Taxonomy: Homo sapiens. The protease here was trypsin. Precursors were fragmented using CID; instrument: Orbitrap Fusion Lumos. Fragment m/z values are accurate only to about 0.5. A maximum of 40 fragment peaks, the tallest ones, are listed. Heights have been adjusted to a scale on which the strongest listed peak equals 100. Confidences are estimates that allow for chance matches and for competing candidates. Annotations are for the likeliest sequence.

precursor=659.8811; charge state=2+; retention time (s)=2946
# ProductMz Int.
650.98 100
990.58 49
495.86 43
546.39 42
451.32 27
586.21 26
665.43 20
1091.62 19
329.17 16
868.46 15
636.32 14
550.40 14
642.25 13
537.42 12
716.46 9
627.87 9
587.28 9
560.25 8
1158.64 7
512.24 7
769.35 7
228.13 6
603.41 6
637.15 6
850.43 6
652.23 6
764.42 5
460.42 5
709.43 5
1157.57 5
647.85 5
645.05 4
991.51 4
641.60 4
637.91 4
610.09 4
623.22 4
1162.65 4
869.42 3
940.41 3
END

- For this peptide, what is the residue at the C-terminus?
  Residue: lysine (K).

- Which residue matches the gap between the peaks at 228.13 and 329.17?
  gap=101.04; residue=threonine (T); residue mass=101.05

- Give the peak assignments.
  451.32 y1+ +K[TMTpro], 550.40 y2+ +V, 665.43 y3+ +D, 764.42 y4+ +V, 990.58 y6+ +PE, 495.86 y6++, 1091.62 y7+ +T, 546.39 y7++, 228.13 b2+ +VQ, 329.17 b3+ +T, 769.35 b7+, 868.46 b8+ +V, 636.32 b6-H2O+, 850.43 b8-H2O+, 537.42 y7-H2O++ or b5-H2O+, 650.98 prec-H2O++, 637.15 b6-H2O+ iso1, 869.42 b8+ iso1, 991.51 y6+ iso1

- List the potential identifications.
  VQTPEVDVK[TMTpro]
Probability correct: 0.99